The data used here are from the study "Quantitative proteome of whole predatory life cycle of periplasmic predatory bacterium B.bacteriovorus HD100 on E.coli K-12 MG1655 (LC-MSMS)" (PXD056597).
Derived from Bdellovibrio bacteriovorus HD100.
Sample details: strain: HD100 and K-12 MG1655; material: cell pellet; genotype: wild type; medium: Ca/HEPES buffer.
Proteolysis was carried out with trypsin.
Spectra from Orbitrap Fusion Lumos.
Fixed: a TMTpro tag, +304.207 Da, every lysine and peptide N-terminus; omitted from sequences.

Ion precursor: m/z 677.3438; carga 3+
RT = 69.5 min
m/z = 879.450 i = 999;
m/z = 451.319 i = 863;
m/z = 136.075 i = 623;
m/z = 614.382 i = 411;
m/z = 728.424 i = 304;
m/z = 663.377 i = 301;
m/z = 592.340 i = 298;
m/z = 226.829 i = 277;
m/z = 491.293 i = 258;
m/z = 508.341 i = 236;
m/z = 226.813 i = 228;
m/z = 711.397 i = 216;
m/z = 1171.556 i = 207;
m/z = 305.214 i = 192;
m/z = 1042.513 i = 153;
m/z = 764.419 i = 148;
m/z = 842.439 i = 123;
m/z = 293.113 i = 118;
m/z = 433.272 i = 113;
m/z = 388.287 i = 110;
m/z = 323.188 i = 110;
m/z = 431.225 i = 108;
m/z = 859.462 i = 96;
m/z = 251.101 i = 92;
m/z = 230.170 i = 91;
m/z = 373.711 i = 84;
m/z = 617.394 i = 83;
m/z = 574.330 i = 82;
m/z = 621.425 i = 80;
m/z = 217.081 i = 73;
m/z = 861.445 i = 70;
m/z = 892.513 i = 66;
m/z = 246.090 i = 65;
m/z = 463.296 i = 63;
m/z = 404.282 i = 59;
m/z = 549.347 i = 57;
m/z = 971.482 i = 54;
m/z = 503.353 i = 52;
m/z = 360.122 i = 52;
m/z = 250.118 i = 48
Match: WTATDYEMNYK
Confidence: 99%
Modified residues: only the fixed ones; Chemical formula: C80[13C]14H138N16[15N]4O27S; Theoretical neutral mass: 2029.0112 Da; Intensity explained: 75%; Backbone bonds with an ion: 10 of 10; Protein match: Putative lipoprotein LipL45 (Bd1035, Q6MP32); Location: 138-148; Observed mass: 2029.010 Da
Peak annotations:
  451.319 y1
  614.382 y2
  728.424 y3
  859.462 y4
  491.293 b1
  592.340 b2
  663.377 b3
  764.419 b4
  879.450 b5
  1042.513 b6
  1171.556 b7
  711.397 y3-NH3
  842.439 y4-NH3
  971.482 y5-NH3
  574.330 b2-H2O
  861.445 b5-H2O
  463.296 a1
  217.081 int TD
  246.090 int MN
  293.113 int YE
  136.075 imm. Y
  305.214 whole tag